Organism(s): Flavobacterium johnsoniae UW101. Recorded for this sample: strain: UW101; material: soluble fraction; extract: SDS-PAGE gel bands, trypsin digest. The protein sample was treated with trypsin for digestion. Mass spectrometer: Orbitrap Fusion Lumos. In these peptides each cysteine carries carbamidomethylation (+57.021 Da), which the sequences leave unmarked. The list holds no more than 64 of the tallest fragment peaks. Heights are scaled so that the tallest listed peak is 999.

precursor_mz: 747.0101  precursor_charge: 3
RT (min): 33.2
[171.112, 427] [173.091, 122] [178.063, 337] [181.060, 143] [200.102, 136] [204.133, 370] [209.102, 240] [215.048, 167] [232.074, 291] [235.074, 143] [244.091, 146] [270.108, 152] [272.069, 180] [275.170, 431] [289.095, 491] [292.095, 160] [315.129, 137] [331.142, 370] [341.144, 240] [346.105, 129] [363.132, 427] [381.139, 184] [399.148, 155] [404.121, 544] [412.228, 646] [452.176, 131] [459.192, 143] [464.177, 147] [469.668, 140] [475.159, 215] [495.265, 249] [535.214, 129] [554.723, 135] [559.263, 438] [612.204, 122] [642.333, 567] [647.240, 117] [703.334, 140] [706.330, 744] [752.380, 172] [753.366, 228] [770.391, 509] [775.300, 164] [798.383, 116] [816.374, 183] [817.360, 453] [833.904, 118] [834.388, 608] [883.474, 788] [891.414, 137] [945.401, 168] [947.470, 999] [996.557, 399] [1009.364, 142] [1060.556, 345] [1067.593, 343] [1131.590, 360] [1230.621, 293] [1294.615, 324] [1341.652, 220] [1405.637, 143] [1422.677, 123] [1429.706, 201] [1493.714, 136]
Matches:
1. VACQDATAQM(diox)ALLQFM(ox)HAGK: 90%
Formula: C93H151N27O31S3 | Precursor error: -6.5 ppm | Matched intensity: 73% | Cleavages seen: 14 of 19 | Neutral mass: 2238.008 Da | Order not shown by the fragments: V1-A2, Q4-T7, G19-K20
Fragment ions: 204.133 = y2 | 275.170 = y3 | 412.228 = y4 | 559.263 = y5 | 706.330 = y6 | 834.388 = y7 | 947.470 = y8 | 1060.556 = y9 | 1131.590 = y10 | 1294.615 = y11 | 1422.677 = y12 | 1493.714 = y13 | 171.112 = b2 | 331.142 = b3 | 945.401 = b9 | 1405.637 = b13 | 495.265 = y5-CH4SO | 642.333 = y6-CH4SO | 770.391 = y7-CH4SO | 883.474 = y8-CH4SO | 996.557 = y9-CH4SO | 1067.593 = y10-CH4SO | 1230.621 = y11-CH4SO | 703.334 = y12-NH3++ | 173.091 = internal-AT | 200.102 = internal-AQ | 209.102 = internal-HA | 232.074 = internal-AC | 235.074 = internal-M(diox)A | 244.091 = internal-QD | 289.095 = internal-CQ | 292.095 = internal-QM(diox) | 315.129 = internal-QDA | 363.132 = internal-AQM(diox) | 404.121 = internal-CQD | 464.177 = internal-TAQM(diox) | 475.159 = internal-ACQD